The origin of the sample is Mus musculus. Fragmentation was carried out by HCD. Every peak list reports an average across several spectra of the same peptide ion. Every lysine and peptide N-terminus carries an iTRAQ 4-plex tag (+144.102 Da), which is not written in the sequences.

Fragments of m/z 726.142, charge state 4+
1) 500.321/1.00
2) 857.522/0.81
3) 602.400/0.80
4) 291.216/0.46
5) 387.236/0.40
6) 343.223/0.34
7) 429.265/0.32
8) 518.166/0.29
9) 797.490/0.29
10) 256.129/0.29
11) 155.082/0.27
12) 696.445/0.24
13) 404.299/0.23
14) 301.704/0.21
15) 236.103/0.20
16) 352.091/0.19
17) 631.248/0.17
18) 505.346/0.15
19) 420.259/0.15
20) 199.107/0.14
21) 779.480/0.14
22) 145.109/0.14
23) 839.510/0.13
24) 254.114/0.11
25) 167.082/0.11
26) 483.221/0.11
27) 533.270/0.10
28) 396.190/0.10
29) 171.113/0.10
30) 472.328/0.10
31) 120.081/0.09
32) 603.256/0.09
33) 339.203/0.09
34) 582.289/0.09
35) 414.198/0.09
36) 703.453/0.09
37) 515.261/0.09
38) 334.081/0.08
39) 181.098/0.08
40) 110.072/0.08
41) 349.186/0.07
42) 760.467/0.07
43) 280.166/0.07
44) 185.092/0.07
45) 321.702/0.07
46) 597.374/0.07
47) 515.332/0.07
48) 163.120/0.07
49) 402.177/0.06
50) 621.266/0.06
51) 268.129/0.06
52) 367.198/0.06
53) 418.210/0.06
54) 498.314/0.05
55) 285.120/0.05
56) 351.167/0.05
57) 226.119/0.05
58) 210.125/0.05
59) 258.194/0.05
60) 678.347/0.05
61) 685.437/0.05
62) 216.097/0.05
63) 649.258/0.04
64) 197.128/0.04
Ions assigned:
* 291.216 = y1
* 404.299 = y2
* 505.346 = y3
* 602.400 = y4
* 301.704 = y4 2+
* 703.453 = y5
* 760.467 = y6
* 857.522 = y7
* 429.265 = y7 2+
* 258.194 = b1
* 387.236 = b2
* 500.321 = b3
* 597.374 = b4
* 696.445 = b5
* 797.490 = b6
* 685.437 = y5-H2O
* 343.223 = y5-H2O 2+
* 839.510 = y7-H2O
* 420.259 = y7-H2O 2+
* 779.480 = b6-H2O
* 472.328 = a3
* 155.082 = internal PG
* 167.082 = internal PS-H2O
* 171.113 = internal TP-CO
* 181.098 = internal TP-H2O
* 185.092 = internal PS
* 197.128 = internal PV
* 199.107 = internal TP
* 216.097 = internal SQ
* 256.129 = internal PGT
* 334.081 = internal PSS[+79.9663]-H2O
* 352.091 = internal PSS[+79.9663]
* 414.198 = internal PTSQ
* 649.258 = internal PSS[+79.9663]PSI
* 145.109 = intact tag
Top hit: IEIPVTPTSQSVPSS[+79.9663]PSIPGTPTLK, probability 40%; alternatively IEIPVTPTS[+79.9663]QSVPSSPSIPGTPTLK, probability 15%; alternatively IEIPVTPTSQS[+79.9663]VPSSPSIPGTPTLK, probability 15%; alternatively IEIPVTPTSQSVPSSPS[+79.9663]IPGTPTLK, probability 10%
The site of the modification is ambiguous.